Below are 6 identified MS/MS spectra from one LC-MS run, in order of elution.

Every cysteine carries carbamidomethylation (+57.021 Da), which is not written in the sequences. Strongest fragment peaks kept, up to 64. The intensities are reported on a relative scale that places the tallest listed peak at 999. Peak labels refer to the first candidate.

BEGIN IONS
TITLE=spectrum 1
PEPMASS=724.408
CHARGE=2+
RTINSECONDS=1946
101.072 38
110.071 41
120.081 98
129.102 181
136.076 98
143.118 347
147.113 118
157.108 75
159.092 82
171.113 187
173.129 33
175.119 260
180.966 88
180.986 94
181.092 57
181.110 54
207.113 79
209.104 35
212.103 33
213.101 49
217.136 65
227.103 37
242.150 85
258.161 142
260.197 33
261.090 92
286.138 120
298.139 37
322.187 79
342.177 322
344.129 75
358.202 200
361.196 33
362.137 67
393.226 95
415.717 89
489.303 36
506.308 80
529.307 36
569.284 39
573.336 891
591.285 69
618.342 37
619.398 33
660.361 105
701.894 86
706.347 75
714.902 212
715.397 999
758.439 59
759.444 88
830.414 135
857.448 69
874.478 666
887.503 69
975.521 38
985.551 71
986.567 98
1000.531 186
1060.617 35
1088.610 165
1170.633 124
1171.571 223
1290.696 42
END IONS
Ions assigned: y1 (175.119); y5 (573.336); y11 (1290.696); b6 (759.444); b7 (874.478); b8 (975.521); b9 (1088.610); y1-H2O (157.108); y3-NH3 (342.177); b7-NH3 (857.448); a9 (1060.617); precursor-H2O++ (714.902); precursor-NH3++ (715.397); internal-QL (242.150); immonium Q (101.072); immonium Y (136.076)
Ranking:
1. RVQLYVDTLPSR at M+1, firm, 99%
Intensity explained: 49%
Protein match: Basement membrane-specific heparan sulfate proteoglycan core protein (PSYICH_LOCUS13547, A0A9P0D2X8)
Stretches of unproven order: V2-V6, P10-S11

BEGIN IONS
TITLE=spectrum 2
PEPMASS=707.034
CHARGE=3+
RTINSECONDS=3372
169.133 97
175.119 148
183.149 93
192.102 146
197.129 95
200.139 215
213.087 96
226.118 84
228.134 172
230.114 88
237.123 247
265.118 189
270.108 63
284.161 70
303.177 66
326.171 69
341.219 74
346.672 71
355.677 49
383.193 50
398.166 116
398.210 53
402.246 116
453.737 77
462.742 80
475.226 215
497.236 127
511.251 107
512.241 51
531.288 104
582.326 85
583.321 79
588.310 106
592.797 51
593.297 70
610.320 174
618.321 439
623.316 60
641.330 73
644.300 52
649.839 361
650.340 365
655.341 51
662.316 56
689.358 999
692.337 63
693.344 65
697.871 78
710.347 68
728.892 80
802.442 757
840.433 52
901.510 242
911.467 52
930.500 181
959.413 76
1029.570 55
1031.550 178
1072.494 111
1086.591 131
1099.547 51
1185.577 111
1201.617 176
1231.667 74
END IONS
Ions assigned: y1 (175.119); y2 (303.177); y3 (402.246); y4 (531.288); y5 (618.321); y6 (689.358); y7 (802.442); y8 (930.500); y9 (1031.550); y11 (1231.667); y13++ (728.892); b2 (265.118); b6 (662.316); b6-H2O (644.300); a2 (237.123); internal-PV-CO (169.133); internal-PV (197.129); internal-VQ-CO (200.139); internal-PQ (226.118); internal-VQ (228.134); internal-TQ (230.114); internal-PVS (284.161); internal-PVSNPQ (623.316); internal-PQSLTQ (655.341)
Ranking:
1. YTPVSNPQSLTQLASEVQR at M+1, firm, 99%
Intensity explained: 52%
Protein match: Uncharacterized protein (PSYICH_LOCUS3281, A0A9P0CEZ3)
Stretches of unproven order: Y1-T2, P3-N6, P7-Q8, S9-L10

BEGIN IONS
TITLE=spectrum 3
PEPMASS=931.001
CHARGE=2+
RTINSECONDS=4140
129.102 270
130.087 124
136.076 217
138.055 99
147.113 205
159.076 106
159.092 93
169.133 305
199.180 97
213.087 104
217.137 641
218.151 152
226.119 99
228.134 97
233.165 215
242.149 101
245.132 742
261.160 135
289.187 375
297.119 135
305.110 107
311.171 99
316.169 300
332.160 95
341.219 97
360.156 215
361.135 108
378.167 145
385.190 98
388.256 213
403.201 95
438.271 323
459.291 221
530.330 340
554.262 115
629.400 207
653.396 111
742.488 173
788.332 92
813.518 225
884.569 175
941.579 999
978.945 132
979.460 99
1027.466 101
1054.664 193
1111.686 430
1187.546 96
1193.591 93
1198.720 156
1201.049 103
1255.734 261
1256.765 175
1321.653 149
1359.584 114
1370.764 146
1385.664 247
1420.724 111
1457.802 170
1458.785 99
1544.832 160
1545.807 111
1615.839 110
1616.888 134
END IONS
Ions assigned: y1 (147.113); y2 (218.151); y3 (289.187); y4 (388.256); y5 (459.291); y6 (530.330); y7 (629.400); y8 (742.488); y9 (813.518); y10 (884.569); y11 (941.579); y12 (1054.664); y13 (1111.686); y14 (1198.720); y15 (1255.734); y16 (1370.764); y17 (1457.802); y18 (1544.832); b2 (245.132); b3 (316.169); b4 (403.201); y1-H2O (129.102); y1-NH3 (130.087); b4-H2O (385.190); b9-H2O (788.332); a2 (217.137); internal-AS (159.076); internal-GIG (228.134); internal-IGA (242.149); internal-VAAV (341.219); internal-ASSD (361.135)
Ranking:
1. IMASSDGSGIGAALVAAVAAK at M+1, firm, 99%
Intensity explained: 63%
Protein match: Phosphotransferase (PSYICH_LOCUS6311, A0A9P0GD33)
Stretches of unproven order: I1-M2

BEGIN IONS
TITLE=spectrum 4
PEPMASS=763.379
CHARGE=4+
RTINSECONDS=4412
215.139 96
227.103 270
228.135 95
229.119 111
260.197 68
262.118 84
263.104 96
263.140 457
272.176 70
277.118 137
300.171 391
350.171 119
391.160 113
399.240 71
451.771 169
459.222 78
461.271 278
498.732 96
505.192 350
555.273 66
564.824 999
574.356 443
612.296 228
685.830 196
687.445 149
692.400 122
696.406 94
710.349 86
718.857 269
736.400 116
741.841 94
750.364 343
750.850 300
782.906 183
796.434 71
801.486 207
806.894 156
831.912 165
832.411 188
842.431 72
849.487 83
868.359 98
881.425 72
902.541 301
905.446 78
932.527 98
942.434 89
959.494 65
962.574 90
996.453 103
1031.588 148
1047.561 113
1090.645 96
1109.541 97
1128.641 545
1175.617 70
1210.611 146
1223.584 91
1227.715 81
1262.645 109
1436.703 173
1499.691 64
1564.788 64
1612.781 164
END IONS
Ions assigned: y2 (260.197); y4 (461.271); y5 (574.356); y6 (687.445); y7 (801.486); y8 (932.527); y9 (1047.561); y10 (1210.611); y12 (1436.703); y12++ (718.857); b7 (881.425); b8 (996.453); b8++ (498.732); b9 (1109.541); b9++ (555.273); b10 (1223.584); b10++ (612.296); b11++ (685.830); b12 (1499.691); b12++ (750.364); b13 (1612.781); b13++ (806.894); y12-NH3++ (710.349); b12-NH3++ (741.841); internal-NFE (391.160); internal-PEYD (505.192)
Ranking:
1. KHMEQNLDLNFEIPEYDMNILSNLK at M+2, firm, 99%
Intensity explained: 40%
Protein match: NADP-dependent oxidoreductase domain-containing protein (PSYICH_LOCUS9637, A0A9P0CYL7)
Stretches of unproven order: K1-L7, P14-E15, S22-N23, L24-K25

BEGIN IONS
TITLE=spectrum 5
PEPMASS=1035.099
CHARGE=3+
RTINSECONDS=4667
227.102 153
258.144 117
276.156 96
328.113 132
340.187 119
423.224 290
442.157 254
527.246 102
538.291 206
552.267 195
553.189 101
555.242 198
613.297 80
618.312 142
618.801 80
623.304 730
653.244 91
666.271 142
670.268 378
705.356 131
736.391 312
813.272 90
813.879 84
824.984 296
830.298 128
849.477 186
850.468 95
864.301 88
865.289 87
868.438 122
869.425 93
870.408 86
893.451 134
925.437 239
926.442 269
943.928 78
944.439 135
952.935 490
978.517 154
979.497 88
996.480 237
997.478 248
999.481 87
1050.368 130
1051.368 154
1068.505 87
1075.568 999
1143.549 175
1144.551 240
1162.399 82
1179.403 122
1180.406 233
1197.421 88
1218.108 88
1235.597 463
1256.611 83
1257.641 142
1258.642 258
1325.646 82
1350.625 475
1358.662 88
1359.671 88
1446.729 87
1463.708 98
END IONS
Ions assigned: y2 (276.156); y3 (423.224); y4 (552.267); y5 (623.304); y6 (736.391); y7 (849.477); y8 (978.517); y9 (1075.568); y9++ (538.291); y10 (1235.597); y11 (1350.625); y12 (1463.708); y16++ (952.935); y2-H2O (258.144); y16-H2O++ (943.928); b8-H2O (864.301); b8-NH3 (865.289); b9-NH3 (1051.368); b10-NH3 (1180.406); internal-EP (227.102); internal-PDD (328.113); internal-PEL (340.187); internal-PDDN (442.157); internal-PDDNL (555.242); internal-PDDNLD (670.268)
Ranking:
1. GYSEDDNTWEPDDNLDCPELIAEFEK at M+2, good, 85%
Intensity explained: 57%
Protein match: Heterochromatin protein 1 (PSYICH_LOCUS5745, A0A9P0GBQ3)
Stretches of unproven order: G1-E10, P11-N14, E25-K26

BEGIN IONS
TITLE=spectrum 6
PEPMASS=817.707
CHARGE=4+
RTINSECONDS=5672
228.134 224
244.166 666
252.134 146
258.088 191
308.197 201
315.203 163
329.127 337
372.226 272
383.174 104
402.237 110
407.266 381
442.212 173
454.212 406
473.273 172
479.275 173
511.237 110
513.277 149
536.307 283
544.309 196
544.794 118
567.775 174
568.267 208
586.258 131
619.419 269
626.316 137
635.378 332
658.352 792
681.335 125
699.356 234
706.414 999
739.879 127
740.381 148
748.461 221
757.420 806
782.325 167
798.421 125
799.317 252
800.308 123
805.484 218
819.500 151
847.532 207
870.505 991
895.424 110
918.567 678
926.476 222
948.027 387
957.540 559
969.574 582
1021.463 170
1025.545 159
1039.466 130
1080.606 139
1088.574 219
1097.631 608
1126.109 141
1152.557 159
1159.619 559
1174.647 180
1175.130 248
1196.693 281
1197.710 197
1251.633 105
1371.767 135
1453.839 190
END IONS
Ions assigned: y2 (244.166); y3 (315.203); y4 (372.226); y5 (473.273); y6 (544.309); y7 (658.352); y8 (757.420); y9 (870.505); y10 (969.574); y11 (1097.631); y12 (1196.693); y15 (1453.839); y19++ (948.027); y23++ (1126.109); b4 (407.266); b6 (619.419); b7 (748.461); b8 (847.532); b9 (918.567); b14 (1371.767); y5-H2O++ (228.134); y11-NH3 (1080.606); internal-PPG (252.134); internal-PC (258.088); internal-LPP (308.197); internal-APC (329.127); internal-PPGM (383.174); internal-PCAL (442.212); internal-PPGMA (454.212); internal-PPLVE (536.307); internal-PPLVEV (635.378)
Ranking:
1. VLPPLVEVAPPGMAPCALGSLVQVLVNATGAPK at M+2, firm, 99%
Intensity explained: 60%
Protein match: Calponin-homology (CH) domain-containing protein (PSYICH_LOCUS5388, A0A9P0GB89)
Stretches of unproven order: V1-P4, L5-V6, P11-A14, P15-L18, G19-L21, P32-K33

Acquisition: This sample is of Psylliodes chrysocephalus origin. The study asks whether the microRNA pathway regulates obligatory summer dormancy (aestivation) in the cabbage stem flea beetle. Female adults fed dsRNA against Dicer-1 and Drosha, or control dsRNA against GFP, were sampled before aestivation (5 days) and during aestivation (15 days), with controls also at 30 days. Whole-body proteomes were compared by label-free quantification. Sample details: material: whole body, adult females (pool of 4). For digestion, trypsin was used. Instrument: Q Exactive (fragmentation by HCD).